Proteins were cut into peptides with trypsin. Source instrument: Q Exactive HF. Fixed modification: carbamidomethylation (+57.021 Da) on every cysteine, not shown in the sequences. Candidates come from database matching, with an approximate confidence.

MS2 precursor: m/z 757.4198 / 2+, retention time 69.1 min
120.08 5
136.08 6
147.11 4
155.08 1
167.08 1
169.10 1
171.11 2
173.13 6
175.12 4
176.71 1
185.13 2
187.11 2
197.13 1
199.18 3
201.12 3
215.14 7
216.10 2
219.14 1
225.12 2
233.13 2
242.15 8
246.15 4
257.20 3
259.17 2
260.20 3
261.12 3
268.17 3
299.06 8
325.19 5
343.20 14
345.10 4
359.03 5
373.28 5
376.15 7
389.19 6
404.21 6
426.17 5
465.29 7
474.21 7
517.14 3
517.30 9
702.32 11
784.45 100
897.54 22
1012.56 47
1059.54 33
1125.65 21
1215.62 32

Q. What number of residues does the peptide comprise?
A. Its length is 14 residues.

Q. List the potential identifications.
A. IQM[Oxidation]LDLPGIIEGAK
Confidence in the match: 99%
Close rivals: none

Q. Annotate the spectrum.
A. 784.45 y8, 1012.56 y10, 897.54 y9, 1125.65 y11, 517.30 y5, 242.15 b2, 376.15 internal M[Oxidation]LD, 404.21 y4, 389.19 b3, 325.19 b3-CH4SO, 147.11 y1, 201.12 y2-NH3, 261.12 internal M[Oxidation]L, 225.12 b2-NH3, 233.13 internal M[Oxidation]L-CO, 171.11 internal GI, 155.08 internal PG

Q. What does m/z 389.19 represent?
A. m/z 389.19: b3, the first 3 residues (IQM), charge 1+.

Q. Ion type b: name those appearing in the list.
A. b2 and b3.

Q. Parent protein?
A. DRG1m (DRG1p, A8HYH7), residues 100 to 113 (shared; other genes: 1).

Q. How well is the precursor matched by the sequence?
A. theoretical_mz=757.4184; error=+1.9 ppm.